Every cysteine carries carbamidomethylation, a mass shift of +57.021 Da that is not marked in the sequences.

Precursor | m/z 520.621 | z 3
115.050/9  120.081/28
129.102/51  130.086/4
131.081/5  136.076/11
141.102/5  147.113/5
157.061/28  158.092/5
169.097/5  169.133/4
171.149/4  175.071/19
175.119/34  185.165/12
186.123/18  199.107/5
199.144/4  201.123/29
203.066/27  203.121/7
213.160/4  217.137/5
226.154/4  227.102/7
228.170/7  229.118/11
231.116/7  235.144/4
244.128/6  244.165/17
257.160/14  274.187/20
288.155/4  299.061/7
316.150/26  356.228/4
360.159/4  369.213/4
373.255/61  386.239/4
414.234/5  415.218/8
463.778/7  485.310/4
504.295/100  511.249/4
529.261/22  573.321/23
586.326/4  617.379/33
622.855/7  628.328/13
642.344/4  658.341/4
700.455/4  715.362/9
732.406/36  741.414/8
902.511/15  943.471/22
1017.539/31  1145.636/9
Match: SDIVKDGIDIMVVR
Confidence: 99%
PTMs: none
Explained intensity: 67%
Bond coverage: 12 of 13
Protein's organism: Acetivibrio thermocellus
Neutral mass: 1558.841 Da
Order not fixed by the main ion series: S1-D2
Marked peaks:
| m/z | ion |
|---|---|
| 175.119 | y1+ +R |
| 274.187 | y2+ +V |
| 373.255 | y3+ +V |
| 504.295 | y4+ +M |
| 617.379 | y5+ +I |
| 732.406 | y6+ +D |
| 902.511 | y8+ +GI |
| 1017.539 | y9+ +D |
| 1145.636 | y10+ +K |
| 573.321 | y10++ |
| 622.855 | y11++ +V |
| 203.066 | b2+ +SD |
| 316.150 | b3+ +I |
| 415.218 | b4+ +V |
| 658.341 | b6+ +KD |
| 715.362 | b7+ +G |
| 943.471 | b9+ +ID |
| 158.092 | y1-NH3+ |
| 257.160 | y2-NH3+ |
| 356.228 | y3-NH3+ |
| 175.071 | a2+ |
| 288.155 | a3+ |
| 171.149 | int VV-CO |
| 185.165 | int IV-CO |
| 199.144 | int VV |
| 201.123 | int DI-CO |
| 203.121 | int MV-CO |
| 213.160 | int IV |
| 228.170 | int VK |
| 229.118 | int DI |
| 231.116 | int MV |
| 244.128 | int KD |
| 360.159 | int DIM |
| 414.234 | int KDGI |

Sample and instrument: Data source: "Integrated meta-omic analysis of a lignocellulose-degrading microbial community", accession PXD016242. Recorded for this sample: organism: SEM1b microbial consortium (Ruminiclostridium thermocellum, Coprothermobacter proteolyticus, Methanothermobacter thermautotrophicus and others); material: cells from culture; medium: spruce cellulose medium; time: 18 h. Proteins were digested with trypsin. Note that the data were acquired on Q Exactive with HCD fragmentation.